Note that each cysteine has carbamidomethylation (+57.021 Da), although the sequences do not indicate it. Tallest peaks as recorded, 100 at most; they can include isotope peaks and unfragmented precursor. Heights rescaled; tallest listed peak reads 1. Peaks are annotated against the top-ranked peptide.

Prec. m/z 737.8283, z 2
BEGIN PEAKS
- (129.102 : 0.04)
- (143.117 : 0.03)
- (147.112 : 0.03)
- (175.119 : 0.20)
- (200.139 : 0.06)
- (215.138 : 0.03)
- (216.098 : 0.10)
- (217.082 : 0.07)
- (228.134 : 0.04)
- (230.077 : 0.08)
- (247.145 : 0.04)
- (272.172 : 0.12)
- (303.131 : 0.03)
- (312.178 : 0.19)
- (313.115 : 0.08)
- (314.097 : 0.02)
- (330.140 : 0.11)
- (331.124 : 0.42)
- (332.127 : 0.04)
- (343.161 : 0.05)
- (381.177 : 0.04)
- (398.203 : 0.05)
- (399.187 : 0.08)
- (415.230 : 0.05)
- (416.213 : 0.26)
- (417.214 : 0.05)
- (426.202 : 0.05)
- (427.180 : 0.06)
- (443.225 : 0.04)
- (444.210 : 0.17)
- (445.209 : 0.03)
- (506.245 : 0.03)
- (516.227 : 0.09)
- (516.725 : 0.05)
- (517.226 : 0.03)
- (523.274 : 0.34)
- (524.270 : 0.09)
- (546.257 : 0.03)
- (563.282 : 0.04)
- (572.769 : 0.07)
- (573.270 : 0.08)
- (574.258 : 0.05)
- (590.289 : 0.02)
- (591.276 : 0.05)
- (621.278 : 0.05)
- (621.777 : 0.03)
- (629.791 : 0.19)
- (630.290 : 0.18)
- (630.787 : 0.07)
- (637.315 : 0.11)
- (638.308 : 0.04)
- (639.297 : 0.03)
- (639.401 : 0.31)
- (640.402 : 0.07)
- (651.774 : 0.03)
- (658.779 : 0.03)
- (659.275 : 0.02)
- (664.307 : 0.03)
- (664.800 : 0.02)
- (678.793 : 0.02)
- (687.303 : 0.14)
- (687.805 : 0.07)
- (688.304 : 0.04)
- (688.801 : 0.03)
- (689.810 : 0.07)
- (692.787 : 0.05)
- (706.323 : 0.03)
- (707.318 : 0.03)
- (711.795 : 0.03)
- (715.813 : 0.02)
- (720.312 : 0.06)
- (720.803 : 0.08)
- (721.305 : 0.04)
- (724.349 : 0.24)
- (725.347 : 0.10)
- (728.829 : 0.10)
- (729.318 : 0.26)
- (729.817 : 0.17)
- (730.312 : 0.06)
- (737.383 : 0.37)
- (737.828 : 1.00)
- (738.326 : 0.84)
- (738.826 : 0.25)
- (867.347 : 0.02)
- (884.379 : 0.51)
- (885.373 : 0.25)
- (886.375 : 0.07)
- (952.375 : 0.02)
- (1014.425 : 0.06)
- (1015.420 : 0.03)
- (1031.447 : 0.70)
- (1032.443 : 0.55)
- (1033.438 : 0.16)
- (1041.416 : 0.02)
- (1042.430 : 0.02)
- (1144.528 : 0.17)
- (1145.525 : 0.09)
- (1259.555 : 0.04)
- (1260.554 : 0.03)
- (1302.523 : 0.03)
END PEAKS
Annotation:
175.119 y1 +R
312.178 y2 +H
523.274 y4 +PN
637.315 y5 +N
724.349 y6 +S
884.379 y7 +C
1031.447 y8 +F
516.227 y8²⁺
1144.528 y9 +I
572.769 y9²⁺
629.791 y10²⁺ +N
687.303 y11²⁺ +N(deam)
217.082 b2 +TN(deam)
331.124 b3 +N
444.210 b4 +I
591.276 b5 +F
952.375 b8 +CSN
506.245 y4-NH3
707.318 y6-NH3
867.347 y7-NH3
1014.425 y8-NH3
621.278 y10-NH3²⁺
678.793 y11-NH3²⁺
313.115 b3-H2O
314.097 b3-NH3
426.202 b4-H2O
427.180 b4-NH3
573.270 b5-H2O
303.131 a3
416.213 a4
563.282 a5
728.829 precursor-H2O²⁺
729.318 precursor-NH3²⁺
737.828 precursor²⁺
200.139 internal NI-CO
228.134 internal NI
230.077 internal N(deam)N
343.161 internal N(deam)NI
332.127 b3 M+1
417.214 a4 M+1
445.209 b4 M+1
516.725 y8²⁺ M+1
517.226 y8²⁺ M+2
621.777 y10-NH3²⁺ M+1
630.290 y10²⁺ M+1
630.787 y10²⁺ M+2
687.805 y11²⁺ M+1
688.304 y11²⁺ M+2
688.801 y11²⁺ M+3
725.347 y6 M+1
729.817 precursor-NH3²⁺ M+1
738.326 precursor²⁺ M+1
738.826 precursor²⁺ M+2
1015.420 y8-NH3 M+1
1032.443 y8 M+1
1033.438 y8 M+2
1145.525 y9 M+1
Candidate sequences: {"TN(deam)NIFCSNPNHR": 0.80, "TNN(deam)IFCSNPNHR": 0.15}
Protein's organism: Homo sapiens

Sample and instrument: Taxonomy: Homo sapiens. Experimental condition: strain: U2OS; treatment: hydroxyurea; time: 24 h; extract: His10-SUMO-2 conjugate purification (denaturing). Digestion protease: trypsin. Peptide fragmentation: HCD.